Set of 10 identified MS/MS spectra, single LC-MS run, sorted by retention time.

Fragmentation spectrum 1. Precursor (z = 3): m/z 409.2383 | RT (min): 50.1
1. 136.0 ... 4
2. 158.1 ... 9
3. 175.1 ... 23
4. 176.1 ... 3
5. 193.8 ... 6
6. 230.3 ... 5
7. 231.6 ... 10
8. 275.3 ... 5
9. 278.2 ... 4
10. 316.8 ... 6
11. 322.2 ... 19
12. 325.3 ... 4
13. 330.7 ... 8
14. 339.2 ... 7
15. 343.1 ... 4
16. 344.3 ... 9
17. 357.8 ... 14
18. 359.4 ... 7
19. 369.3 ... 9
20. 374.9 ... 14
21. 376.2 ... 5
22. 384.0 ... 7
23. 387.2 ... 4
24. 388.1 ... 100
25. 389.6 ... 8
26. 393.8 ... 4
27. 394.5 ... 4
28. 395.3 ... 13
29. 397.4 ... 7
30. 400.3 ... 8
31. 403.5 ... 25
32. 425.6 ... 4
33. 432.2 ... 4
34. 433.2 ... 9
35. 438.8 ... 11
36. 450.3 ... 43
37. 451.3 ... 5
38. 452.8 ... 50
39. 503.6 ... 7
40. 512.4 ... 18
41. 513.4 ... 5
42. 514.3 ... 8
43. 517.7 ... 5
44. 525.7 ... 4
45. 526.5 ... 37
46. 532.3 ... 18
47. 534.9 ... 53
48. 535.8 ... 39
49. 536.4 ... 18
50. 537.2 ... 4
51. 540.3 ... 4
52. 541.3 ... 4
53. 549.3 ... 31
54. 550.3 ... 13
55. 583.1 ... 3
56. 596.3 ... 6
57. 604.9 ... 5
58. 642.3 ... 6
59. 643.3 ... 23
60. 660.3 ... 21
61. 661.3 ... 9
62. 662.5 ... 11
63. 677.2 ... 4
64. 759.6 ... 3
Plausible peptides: {"(tmt)-RYQVQFR": 0.99}
Annotated peaks: Imm-Y = 136.0; y(1)-NH3 = 158.1; y(1) = 175.1; y(2) = 322.2; p-H2O^3 = 403.5; y(3)-H2O = 432.2; y(3)-NH3 = 433.2; y(3) = 450.3; y(3) iso1 = 451.3; b(5)^2 = 452.8; b(6)^2 = 526.5; b(2)-NH3 or y(4)-NH3 = 532.3; y(4) = 549.3; y(4) iso1 = 550.3; b(3)-NH3 or y(5)-NH3 = 660.3

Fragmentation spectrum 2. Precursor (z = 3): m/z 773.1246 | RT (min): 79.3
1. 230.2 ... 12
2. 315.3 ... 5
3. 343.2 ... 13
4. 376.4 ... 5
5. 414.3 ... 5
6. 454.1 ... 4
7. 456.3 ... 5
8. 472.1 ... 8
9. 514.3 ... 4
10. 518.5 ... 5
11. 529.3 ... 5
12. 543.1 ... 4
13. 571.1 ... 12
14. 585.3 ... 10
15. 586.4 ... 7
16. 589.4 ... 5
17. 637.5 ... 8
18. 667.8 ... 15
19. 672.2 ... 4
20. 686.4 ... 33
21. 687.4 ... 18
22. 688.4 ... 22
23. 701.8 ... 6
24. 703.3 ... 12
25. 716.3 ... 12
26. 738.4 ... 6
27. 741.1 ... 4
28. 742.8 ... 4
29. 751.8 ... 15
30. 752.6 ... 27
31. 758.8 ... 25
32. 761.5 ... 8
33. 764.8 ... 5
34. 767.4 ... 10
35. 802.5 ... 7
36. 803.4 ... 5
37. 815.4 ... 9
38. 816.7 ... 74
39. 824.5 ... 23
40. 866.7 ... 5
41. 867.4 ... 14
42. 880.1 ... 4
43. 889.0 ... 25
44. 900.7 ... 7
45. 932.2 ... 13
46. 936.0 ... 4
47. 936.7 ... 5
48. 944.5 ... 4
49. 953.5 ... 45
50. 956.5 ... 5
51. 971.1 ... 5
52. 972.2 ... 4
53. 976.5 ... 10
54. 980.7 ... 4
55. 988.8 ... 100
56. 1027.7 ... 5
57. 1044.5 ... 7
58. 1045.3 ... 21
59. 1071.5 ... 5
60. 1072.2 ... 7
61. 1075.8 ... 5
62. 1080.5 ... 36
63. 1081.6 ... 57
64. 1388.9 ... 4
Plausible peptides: {"(tmt)-ILETETQTK(tmt)EPAAAK(tmt)": 0.99}
Annotated peaks: a(1) = 315.3; b(1) = 343.2; y(1) = 376.4; b(2) = 456.3; y(3) = 518.5; b(3) = 585.3; y(4) = 589.4; y(8)^2 = 637.5; y(5) or b(4) = 686.4; y(10)^2 or b(9)^2 = 751.8; p-H2O^3 = 767.4; y(6) or b(5) = 815.4; y(11)^2 or b(10)^2 = 816.7; y(12)^2 = 867.4; b(12)^2 = 900.7; b(13)^2 = 936.0; b(7) = 1044.5

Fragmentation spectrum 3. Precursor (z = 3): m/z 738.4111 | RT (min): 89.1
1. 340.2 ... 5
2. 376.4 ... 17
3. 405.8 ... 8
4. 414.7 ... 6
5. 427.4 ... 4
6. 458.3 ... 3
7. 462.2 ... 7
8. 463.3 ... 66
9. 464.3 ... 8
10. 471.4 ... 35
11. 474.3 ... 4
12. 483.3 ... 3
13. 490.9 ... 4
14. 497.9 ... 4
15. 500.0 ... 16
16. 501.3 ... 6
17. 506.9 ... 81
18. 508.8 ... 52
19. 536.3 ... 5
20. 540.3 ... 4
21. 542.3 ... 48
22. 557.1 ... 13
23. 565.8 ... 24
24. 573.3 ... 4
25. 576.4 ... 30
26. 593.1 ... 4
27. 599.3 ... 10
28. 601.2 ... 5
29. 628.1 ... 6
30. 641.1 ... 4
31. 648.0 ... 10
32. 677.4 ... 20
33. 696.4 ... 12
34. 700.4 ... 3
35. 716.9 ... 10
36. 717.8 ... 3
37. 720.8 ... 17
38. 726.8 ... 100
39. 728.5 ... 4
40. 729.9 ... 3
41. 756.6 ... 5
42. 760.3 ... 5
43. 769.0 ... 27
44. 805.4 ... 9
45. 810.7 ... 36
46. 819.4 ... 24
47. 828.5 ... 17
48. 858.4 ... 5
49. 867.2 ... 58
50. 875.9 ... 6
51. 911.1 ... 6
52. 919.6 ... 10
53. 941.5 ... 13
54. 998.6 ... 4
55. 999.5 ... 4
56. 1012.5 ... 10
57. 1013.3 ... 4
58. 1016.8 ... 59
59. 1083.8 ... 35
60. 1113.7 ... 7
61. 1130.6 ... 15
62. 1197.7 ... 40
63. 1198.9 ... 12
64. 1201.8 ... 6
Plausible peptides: {"(tmt)-SPSPTELAANPNQTISK(tmt)": 0.99}
Annotated peaks: y(1) = 376.4; y(2) = 463.3; y(2) iso1 = 464.3; b(7)^2 = 471.4; b(3)-H2O = 483.3; b(8)-H2O^2 = 497.9; b(3) = 501.3; b(8)^2 = 506.9; y(7)^2 = 508.8; b(9)^2 = 542.3; y(8)-H2O^2 = 557.1; y(8)^2 = 565.8; y(3) = 576.4; b(10)^2 = 599.3; b(11)^2 = 648.0; y(4) = 677.4; b(13)^2 = 769.0; y(5) = 805.4; b(14)-H2O^2 = 810.7; b(14)^2 = 819.4; b(6) = 828.5; b(15)-H2O^2 = 867.2; y(6) = 919.6; b(7) = 941.5; y(7)-H2O = 998.6; b(8) = 1012.5; b(8) iso1 = 1013.3; y(7) = 1016.8; b(9) = 1083.8; y(8)-NH3 = 1113.7; y(8) = 1130.6; b(10) = 1197.7; b(10) iso1 = 1198.9; y(9) = 1201.8

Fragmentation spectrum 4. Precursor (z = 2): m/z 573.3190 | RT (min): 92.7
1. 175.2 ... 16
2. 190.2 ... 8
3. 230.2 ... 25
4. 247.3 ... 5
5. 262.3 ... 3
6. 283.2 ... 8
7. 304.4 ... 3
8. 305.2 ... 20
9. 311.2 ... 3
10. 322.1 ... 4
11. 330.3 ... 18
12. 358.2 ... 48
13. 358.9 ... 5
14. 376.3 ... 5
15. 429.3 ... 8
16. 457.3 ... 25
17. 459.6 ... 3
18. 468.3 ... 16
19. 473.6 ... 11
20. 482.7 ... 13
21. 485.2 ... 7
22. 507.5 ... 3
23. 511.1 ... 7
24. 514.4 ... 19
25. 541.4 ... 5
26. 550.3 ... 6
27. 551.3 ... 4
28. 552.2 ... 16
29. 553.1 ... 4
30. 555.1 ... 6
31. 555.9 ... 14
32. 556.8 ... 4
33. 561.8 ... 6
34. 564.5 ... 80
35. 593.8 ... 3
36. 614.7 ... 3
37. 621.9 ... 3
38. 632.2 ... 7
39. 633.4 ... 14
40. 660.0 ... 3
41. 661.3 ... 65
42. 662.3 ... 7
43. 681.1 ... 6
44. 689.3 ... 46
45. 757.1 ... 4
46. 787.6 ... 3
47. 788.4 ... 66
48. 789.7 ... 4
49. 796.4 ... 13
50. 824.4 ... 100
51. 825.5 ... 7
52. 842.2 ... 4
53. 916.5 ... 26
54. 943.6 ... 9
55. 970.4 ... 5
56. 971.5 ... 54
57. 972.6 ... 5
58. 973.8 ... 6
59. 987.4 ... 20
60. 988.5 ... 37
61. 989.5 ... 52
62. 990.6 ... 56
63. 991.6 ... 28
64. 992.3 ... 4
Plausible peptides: {"(tmt)-QVGFYFR": 0.99}
Annotated peaks: y(1) = 175.2; y(2)-NH3 = 305.2; y(2) = 322.1; a(1) = 330.3; b(1) = 358.2; a(2) = 429.3; b(2) = 457.3; y(3)-NH3 = 468.3; y(3) = 485.2; b(3) = 514.4; p-H2O^2 = 564.5; a(4) = 633.4; b(4) = 661.3; b(4) iso1 = 662.3; y(5) = 689.3; y(6) = 788.4; a(5) = 796.4; b(5) = 824.4; b(5) iso1 = 825.5; a(6) = 943.6; b(6) = 971.5; b(6) iso1 = 972.6

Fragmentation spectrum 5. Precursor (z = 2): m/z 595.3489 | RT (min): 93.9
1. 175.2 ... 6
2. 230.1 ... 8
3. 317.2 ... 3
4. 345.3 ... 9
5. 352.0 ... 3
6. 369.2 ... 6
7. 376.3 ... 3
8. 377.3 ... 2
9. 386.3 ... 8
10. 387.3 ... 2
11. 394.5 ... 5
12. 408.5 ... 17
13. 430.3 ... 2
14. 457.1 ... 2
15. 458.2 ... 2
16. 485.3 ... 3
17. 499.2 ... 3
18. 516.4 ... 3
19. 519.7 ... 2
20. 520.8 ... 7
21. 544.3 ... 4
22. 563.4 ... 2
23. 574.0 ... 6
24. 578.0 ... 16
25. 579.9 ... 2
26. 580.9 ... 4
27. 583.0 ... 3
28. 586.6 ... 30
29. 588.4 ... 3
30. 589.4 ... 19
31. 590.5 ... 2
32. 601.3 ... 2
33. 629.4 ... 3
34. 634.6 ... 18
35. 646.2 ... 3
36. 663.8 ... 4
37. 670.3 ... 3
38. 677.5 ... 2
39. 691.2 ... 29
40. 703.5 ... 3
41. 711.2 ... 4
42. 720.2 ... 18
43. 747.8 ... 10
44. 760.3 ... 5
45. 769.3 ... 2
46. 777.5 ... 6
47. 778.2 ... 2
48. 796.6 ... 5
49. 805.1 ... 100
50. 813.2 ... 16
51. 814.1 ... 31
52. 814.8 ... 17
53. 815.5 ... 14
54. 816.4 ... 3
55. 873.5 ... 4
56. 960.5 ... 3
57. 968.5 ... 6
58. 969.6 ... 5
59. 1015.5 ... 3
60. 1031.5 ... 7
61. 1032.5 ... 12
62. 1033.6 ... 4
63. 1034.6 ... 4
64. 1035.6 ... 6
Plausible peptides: {"(tmt)-SLNFLPNR": 0.99}
Annotated peaks: y(1) = 175.2; b(1) = 317.2; y(3)-NH3 = 369.2; y(3) = 386.3; y(3) iso1 = 387.3; b(2) = 430.3; y(4) = 499.2; a(3) = 516.4; b(3) = 544.3; p-H2O^2 = 586.6; y(5)-NH3 = 629.4; b(4) = 691.2; y(6) = 760.3; b(7) = 1015.5

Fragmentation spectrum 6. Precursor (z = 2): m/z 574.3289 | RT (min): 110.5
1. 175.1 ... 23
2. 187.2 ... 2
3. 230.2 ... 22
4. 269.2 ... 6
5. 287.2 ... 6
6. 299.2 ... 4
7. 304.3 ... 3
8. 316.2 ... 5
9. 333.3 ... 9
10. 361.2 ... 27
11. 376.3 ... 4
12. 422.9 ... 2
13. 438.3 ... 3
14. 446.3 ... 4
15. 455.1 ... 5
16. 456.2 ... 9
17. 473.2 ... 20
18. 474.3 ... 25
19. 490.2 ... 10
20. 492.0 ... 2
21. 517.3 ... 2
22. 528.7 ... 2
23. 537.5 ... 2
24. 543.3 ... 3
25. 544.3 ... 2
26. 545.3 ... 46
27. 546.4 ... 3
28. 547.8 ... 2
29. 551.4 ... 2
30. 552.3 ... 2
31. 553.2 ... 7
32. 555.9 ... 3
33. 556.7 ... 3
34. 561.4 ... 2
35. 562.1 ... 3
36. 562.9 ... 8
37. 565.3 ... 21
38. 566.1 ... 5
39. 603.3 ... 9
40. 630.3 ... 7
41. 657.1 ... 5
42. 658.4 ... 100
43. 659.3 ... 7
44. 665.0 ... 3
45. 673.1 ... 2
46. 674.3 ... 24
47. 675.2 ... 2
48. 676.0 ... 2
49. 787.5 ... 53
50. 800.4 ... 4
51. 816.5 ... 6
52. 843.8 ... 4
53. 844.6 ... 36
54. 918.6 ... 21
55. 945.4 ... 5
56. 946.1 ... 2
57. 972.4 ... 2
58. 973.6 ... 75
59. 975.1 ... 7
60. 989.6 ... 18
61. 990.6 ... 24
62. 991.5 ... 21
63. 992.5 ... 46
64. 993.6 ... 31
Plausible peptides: {"(tmt)-MLAIWER": 0.99}
Annotated peaks: y(1) = 175.1; y(2) = 304.3; a(1) = 333.3; b(1) = 361.2; a(2) = 446.3; b(2)-H2O = 456.2; y(3)-NH3 = 473.2; b(2) = 474.3; y(3) = 490.2; a(3) = 517.3; b(3) = 545.3; b(3) iso1 = 546.4; p-H2O^2 = 565.3; y(4) = 603.3; b(4) = 658.4; b(4) iso1 = 659.3; y(5) = 674.3; y(5) iso1 = 675.2; y(6) = 787.5; a(5) = 816.5; b(5) = 844.6; b(6) = 973.6

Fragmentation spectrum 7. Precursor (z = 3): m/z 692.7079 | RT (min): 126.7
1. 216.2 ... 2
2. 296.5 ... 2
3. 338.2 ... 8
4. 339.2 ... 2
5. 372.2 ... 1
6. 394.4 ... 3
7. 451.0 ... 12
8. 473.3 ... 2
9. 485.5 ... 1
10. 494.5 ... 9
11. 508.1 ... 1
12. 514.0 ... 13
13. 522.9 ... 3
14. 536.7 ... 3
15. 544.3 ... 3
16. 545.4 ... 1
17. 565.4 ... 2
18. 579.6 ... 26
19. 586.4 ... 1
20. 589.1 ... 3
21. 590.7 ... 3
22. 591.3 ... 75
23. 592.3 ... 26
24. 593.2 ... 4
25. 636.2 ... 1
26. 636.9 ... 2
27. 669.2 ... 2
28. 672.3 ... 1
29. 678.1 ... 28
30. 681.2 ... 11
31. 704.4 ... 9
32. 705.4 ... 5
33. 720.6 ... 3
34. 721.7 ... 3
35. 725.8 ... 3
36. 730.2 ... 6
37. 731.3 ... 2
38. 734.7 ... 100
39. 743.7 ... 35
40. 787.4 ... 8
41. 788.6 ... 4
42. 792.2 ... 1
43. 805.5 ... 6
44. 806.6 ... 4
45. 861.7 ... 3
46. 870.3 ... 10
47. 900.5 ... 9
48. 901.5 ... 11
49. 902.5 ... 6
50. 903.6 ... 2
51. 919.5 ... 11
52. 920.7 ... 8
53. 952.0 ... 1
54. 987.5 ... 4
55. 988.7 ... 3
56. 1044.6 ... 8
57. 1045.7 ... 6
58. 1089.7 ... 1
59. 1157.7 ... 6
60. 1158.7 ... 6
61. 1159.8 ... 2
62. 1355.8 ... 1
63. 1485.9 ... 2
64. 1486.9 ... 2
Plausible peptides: {"(tmt)-EGGAWGISGINTIPGVYR": 0.99}
Annotated peaks: y(2) = 338.2; b(7)^2 = 451.0; b(3) = 473.3; b(9)-H2O^2 = 514.0; b(9)^2 = 522.9; b(4) = 544.3; b(10)^2 = 579.6; y(11)^2 = 589.1; y(5) = 591.3; y(5) iso1 = 592.3; b(12)-H2O^2 = 678.1; y(6) = 704.4; y(6) iso1 = 705.4; b(5) = 730.2; b(5) iso1 = 731.3; b(13)-H2O^2 = 734.7; b(13)^2 = 743.7; b(6) = 787.4; b(6) iso1 = 788.6; y(7) = 805.5; y(7) iso1 = 806.6; b(16)^2 = 870.3; b(7) = 900.5; y(8)-H2O = 901.5; y(8) = 919.5; y(8) iso1 = 920.7; b(8) = 987.5; b(9) = 1044.6; b(9) iso1 = 1045.7; y(10) = 1089.7; b(10) = 1157.7

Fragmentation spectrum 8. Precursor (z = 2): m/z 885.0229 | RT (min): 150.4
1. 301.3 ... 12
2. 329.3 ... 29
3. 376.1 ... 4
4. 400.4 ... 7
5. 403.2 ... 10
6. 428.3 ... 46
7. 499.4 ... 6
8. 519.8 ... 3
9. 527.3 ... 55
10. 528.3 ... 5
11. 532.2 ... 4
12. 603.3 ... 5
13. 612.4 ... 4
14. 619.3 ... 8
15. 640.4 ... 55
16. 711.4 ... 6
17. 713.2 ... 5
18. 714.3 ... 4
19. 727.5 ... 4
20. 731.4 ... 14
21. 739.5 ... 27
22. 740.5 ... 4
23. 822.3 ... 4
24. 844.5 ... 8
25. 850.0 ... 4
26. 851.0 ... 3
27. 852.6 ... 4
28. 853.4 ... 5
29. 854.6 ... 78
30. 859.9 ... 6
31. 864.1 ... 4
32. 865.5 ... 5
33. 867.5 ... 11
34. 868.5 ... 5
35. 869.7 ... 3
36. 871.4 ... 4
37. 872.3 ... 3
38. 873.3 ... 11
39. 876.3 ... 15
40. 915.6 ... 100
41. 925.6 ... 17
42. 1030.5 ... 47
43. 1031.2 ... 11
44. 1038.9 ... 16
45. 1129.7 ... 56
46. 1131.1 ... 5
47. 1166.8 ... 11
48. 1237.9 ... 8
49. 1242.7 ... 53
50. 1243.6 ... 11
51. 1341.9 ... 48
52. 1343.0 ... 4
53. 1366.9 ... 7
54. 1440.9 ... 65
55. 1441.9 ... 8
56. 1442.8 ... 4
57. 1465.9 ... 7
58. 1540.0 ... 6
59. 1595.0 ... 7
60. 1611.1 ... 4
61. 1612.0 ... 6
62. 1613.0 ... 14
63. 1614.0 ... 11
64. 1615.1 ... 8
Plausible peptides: {"(tmt)-VVVLVDALQAEVER": 0.99}
Annotated peaks: a(1) = 301.3; b(1) = 329.3; a(2) = 400.4; y(3) = 403.2; b(2) = 428.3; a(3) = 499.4; b(3) = 527.3; b(3) iso1 = 528.3; y(4) = 532.2; y(5) = 603.3; a(4) = 612.4; b(4) = 640.4; a(5) = 711.4; y(6) = 731.4; b(5) = 739.5; b(5) iso1 = 740.5; y(7) = 844.5; b(6) = 854.6; p-H2O^2 = 876.3; y(8) = 915.6; b(7) = 925.6; y(9) = 1030.5; b(8) = 1038.9; y(10) = 1129.7; b(9) = 1166.8; b(10) = 1237.9; y(11) = 1242.7; y(11) iso1 = 1243.6; y(12) = 1341.9; y(12) iso1 = 1343.0; b(11) = 1366.9; y(13) = 1440.9; y(13) iso1 = 1441.9; b(12) = 1465.9; b(13) = 1595.0

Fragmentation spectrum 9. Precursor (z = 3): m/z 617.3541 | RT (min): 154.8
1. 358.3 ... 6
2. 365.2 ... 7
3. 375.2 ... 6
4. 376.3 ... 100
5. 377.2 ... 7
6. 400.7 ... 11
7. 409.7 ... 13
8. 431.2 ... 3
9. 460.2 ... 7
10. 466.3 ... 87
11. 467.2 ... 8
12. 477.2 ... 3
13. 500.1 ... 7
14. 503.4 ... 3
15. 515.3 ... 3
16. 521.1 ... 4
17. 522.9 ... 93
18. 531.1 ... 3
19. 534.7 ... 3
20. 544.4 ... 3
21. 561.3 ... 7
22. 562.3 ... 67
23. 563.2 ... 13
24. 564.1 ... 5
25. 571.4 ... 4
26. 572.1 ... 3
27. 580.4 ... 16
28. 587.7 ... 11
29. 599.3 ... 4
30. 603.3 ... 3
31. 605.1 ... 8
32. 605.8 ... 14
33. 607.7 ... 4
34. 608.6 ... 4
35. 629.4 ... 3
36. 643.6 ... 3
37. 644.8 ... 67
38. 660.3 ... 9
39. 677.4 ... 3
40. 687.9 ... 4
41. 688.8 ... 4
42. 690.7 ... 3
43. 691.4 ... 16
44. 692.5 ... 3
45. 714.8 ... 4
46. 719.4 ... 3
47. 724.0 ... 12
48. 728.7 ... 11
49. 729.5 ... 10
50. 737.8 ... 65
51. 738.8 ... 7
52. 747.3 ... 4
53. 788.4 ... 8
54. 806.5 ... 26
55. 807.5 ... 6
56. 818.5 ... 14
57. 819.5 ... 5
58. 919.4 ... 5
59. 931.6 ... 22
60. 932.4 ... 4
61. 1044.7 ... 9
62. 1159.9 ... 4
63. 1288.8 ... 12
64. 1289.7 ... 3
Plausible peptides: {"(tmt)-SPFVSALLDEWK(tmt)": 0.99}
Annotated peaks: y(1)-H2O = 358.3; y(1) = 376.3; y(1) iso1 = 377.2; b(6)-H2O^2 = 400.7; b(6)^2 = 409.7; b(7)^2 = 466.3; b(8)^2 = 522.9; b(3) = 561.3; y(2) = 562.3; y(2) iso1 = 563.2; b(9)-H2O^2 = 571.4; b(9)^2 = 580.4; b(10)^2 = 644.8; y(3) = 691.4; y(3) iso1 = 692.5; b(11)^2 = 737.8; b(5) = 747.3; y(4)-H2O = 788.4; y(4) = 806.5; y(4) iso1 = 807.5; b(6) = 818.5; b(6) iso1 = 819.5; y(5) = 919.4; b(7) = 931.6; b(7) iso1 = 932.4; b(8) = 1044.7; b(10) = 1288.8

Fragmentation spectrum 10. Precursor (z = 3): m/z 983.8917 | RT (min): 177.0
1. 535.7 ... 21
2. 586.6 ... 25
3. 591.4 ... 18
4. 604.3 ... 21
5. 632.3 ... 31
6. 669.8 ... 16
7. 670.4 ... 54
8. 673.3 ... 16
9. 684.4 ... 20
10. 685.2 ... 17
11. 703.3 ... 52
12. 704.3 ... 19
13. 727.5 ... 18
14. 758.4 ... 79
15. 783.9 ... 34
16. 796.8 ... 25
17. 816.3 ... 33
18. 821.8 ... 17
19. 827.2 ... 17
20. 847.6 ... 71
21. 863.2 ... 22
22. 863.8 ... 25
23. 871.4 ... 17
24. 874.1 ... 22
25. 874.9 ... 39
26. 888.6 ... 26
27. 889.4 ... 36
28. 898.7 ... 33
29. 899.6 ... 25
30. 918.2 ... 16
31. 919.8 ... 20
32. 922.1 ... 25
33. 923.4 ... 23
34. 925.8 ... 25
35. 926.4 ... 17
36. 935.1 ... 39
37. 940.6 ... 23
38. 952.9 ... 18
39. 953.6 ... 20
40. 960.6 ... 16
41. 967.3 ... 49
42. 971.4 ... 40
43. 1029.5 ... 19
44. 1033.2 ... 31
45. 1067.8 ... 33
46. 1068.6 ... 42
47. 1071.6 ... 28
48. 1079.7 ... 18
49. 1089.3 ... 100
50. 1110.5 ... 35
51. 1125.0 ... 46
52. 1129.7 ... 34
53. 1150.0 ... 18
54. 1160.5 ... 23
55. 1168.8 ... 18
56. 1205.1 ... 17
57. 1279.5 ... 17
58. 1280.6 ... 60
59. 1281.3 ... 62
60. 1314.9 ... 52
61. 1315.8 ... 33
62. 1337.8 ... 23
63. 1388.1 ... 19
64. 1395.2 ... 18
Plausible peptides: {"(tmt)-LTAAQLAATGNPLLAGLDAAALAQLESR": 0.90}
Annotated peaks: y(5) = 632.3; y(6) = 703.3; y(6) iso1 = 704.3; y(7) = 816.3; y(19)^2 = 940.6; y(10) = 1029.5; b(21)^2 = 1067.8; b(25)^2 = 1280.6; y(13) = 1314.9; y(13) iso1 = 1315.8

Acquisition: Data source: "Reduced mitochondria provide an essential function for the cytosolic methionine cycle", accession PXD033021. Sample species: Paratrimastix pyriformis. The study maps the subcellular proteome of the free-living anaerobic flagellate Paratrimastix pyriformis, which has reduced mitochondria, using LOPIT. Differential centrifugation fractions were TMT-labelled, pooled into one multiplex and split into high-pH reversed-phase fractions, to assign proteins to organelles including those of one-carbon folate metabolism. Experimental condition: material: cells; tmt channels: differential centrifugation subcellular fractions (LOPIT). Enzyme used for proteolysis: trypsin. Instrument: Orbitrap Fusion, CID. Fragment m/z values are accurate only to about 0.5.